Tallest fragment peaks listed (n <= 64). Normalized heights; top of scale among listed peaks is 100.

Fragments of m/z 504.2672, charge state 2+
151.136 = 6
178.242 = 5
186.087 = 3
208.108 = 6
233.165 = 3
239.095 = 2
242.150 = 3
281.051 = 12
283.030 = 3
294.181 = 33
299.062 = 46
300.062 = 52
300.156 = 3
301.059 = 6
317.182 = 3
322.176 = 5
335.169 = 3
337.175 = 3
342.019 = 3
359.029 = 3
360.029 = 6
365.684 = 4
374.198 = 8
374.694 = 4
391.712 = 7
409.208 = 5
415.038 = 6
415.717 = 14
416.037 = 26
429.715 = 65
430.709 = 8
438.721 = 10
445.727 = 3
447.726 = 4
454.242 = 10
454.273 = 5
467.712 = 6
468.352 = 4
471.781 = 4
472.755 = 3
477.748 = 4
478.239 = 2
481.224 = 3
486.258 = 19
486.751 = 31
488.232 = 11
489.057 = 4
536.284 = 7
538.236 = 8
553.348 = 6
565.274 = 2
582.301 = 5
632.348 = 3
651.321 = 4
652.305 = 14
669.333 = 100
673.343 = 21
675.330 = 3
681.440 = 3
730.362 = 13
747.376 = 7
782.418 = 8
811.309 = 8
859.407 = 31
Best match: QPISQHGQL [0.99]
Modified residues: none; Chemical formula: C43H70N14O14; Calculated monoisotopic mass: 1006.5196 Da; Error: +0.3 ppm; Bond coverage: 7 of 8; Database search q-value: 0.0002; Observed mass: 1006.520 Da; Order taken from the database: Q1-P2
Interpreted peaks: 317.182 y3; 454.242 y4; 582.301 y5; 669.333 y6; 335.169 y6++; 782.418 y7; 391.712 y7++; 374.694 b7++; 438.721 b8++; 242.150 y2-H2O; 300.156 y3-NH3; 565.274 y5-NH3; 651.321 y6-H2O; 652.305 y6-NH3; 208.108 b2-H2O; 322.176 b3-NH3; 409.208 b4-NH3; 536.284 b5-H2O; 673.343 b6-H2O; 337.175 b6-H2O++; 730.362 b7-H2O; 365.684 b7-H2O++; 859.407 b8-NH3; 429.715 b8-H2O++; 186.087 int GQ

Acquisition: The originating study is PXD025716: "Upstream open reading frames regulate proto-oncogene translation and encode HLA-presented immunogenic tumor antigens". The sample under study is from Homo sapiens. Immunopeptidome study searching for HLA class I ligands derived from upstream open reading frames (uORFs) in malignant and benign tissues to find tumor-associated antigens. This deposit holds only benign CD34-enriched hematopoietic progenitor cells from five donors, each measured in 3 to 5 technical replicate injections. Sample details: material: CD34-enriched hematopoietic progenitor cells from mobilized blood; clinical group: benign (no hematological malignancy); extract: HLA class I peptides (W6/32 immunoaffinity); method: nano-LC-MS/MS, Orbitrap Fusion Lumos, CID, positive. The analysis was done without digesting the sample with a protease. Fragmentation by CID.